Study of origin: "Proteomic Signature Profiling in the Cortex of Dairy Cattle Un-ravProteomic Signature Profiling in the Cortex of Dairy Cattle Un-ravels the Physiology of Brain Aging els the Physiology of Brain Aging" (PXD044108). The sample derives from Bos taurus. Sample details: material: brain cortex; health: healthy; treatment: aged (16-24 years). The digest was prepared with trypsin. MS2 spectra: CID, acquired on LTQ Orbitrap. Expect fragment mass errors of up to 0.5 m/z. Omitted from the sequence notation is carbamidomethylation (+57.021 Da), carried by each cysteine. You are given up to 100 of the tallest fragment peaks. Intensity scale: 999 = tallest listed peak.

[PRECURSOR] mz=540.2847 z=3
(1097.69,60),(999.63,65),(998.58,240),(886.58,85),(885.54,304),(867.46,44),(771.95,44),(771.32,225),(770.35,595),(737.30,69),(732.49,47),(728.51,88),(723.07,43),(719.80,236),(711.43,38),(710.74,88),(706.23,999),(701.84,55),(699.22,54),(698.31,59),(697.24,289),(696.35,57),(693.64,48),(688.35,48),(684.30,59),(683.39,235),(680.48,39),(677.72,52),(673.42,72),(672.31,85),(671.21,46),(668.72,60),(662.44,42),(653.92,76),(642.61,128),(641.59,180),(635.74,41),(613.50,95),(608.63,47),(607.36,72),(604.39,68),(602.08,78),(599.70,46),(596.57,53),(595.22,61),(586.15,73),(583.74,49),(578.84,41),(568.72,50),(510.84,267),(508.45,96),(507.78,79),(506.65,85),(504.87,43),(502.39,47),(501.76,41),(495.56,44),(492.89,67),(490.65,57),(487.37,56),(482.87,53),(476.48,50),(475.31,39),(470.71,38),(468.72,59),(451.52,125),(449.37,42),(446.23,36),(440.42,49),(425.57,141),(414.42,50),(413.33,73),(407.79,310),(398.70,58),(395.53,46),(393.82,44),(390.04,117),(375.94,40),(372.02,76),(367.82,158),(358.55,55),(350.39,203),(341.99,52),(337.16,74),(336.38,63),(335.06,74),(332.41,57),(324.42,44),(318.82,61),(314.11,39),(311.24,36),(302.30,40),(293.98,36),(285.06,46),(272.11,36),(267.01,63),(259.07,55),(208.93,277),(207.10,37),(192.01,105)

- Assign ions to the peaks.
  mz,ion
208.93,b2
367.82,b7(2+)
425.57,b8(2+)
449.37,y4
613.50,y11(2+)
683.39,y6
684.30,y6 M+1
706.23,y13(2+)
770.35,y7
771.32,y7 M+1
885.54,y8
886.58,y8 M+1
998.58,y9
999.63,y9 M+1
1097.69,y10

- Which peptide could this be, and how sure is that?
  AHGKKVLDSFSNGMK - 99%

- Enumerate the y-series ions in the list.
  y4, y6, y7, y8, y9, y10, y11 and y13.

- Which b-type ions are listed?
  b2, b7 and b8.